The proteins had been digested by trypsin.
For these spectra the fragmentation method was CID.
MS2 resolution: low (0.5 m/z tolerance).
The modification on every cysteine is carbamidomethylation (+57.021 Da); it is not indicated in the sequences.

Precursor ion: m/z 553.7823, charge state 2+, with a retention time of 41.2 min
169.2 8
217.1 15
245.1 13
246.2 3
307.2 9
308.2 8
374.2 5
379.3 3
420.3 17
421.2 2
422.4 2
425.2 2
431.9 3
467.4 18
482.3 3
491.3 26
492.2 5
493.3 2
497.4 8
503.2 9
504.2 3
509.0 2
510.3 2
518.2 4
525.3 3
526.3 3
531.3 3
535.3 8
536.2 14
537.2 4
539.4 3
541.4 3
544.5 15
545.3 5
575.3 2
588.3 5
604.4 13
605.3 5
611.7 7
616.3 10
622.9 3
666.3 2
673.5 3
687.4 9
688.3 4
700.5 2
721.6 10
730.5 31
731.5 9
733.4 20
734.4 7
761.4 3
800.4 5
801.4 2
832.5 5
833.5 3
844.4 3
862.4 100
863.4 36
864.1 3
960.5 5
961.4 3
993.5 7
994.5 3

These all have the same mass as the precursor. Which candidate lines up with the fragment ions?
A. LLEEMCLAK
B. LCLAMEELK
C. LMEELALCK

Pick C, LMEELALCK.

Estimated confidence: 0.99
Explained peaks: 217.1 [a2], 245.1 [b2], 307.2 [y2], 374.2 [b3], 420.3 [y3], 421.2 [y3 M+1], 491.3 [y4], 492.2 [y4 M+1], 503.2 [b4], 504.2 [b4 M+1], 588.3 [a5], 604.4 [y5], 605.3 [y5 M+1], 616.3 [b5], 687.4 [b6], 688.3 [b6 M+1], 733.4 [y6], 734.4 [y6 M+1], 800.4 [b7], 801.4 [b7 M+1], 844.4 [y7-H2O], 862.4 [y7], 863.4 [y7 M+1], 960.5 [b8], 961.4 [b8 M+1], 993.5 [y8], 994.5 [y8 M+1]